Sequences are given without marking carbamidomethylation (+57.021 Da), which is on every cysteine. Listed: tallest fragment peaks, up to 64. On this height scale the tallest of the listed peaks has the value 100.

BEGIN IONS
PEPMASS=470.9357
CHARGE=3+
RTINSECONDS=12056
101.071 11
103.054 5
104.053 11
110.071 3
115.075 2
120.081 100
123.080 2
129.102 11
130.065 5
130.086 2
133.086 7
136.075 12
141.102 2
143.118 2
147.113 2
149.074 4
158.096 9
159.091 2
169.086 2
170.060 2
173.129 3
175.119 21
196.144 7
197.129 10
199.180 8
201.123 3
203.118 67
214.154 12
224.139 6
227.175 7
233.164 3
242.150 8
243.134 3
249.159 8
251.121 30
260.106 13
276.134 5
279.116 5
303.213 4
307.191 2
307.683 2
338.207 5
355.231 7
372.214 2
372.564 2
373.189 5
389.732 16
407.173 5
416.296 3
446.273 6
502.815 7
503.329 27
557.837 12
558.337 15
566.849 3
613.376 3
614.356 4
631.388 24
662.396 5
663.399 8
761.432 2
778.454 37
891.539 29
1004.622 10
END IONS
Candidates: {"FMQLLFQSLKR": 0.99}
Elemental formula: C66H107N17O15S
Precursor error: -0.0 ppm
Cleavages seen: 9 of 10
Source protein: Spermatogenesis-associated protein 31H1 (SPATA31H1, Q68DN1)
Residues: 1349-1359
Measured neutral mass: 1409.785 Da
Order not shown by the fragments: F1-M2
What each peak is: 120.081 imm F, 778.454 y6, 251.121 a2, 891.539 y7, 503.329 y4, 631.388 y5, 175.119 y1, 389.732 y6^2, 558.337 y9-H2O^2+i, 260.106 int. MQ, 214.154 int. QL-CO, 557.837 y9-H2O^2, 104.053 imm M, 101.071 imm Q, 1004.622 y8, 199.180 int. LL-CO, 242.150 int. QL, 502.815 y8^2, 227.175 int. LL, 355.231 int. QLL, 446.273 y7^2, 373.189 int. MQL, 279.116 b2, 407.173 b3, 276.134 int. FQ, 303.213 y2, 614.356 y5-NH3, 173.129 int. SL-CO, 566.849 y9^2, 416.296 y3, 201.123 int. SL, 613.376 y5-H2O, 761.432 y6-NH3, 307.191 y5-H2O^2, 307.683 y5-NH3^2

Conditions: The specimen is from Homo sapiens. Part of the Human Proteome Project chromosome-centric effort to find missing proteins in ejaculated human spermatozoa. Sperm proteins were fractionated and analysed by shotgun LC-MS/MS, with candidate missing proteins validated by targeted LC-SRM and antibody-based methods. Recorded for this sample: material: ejaculated spermatozoa. Cleavage enzyme: trypsin. Fragmented using HCD.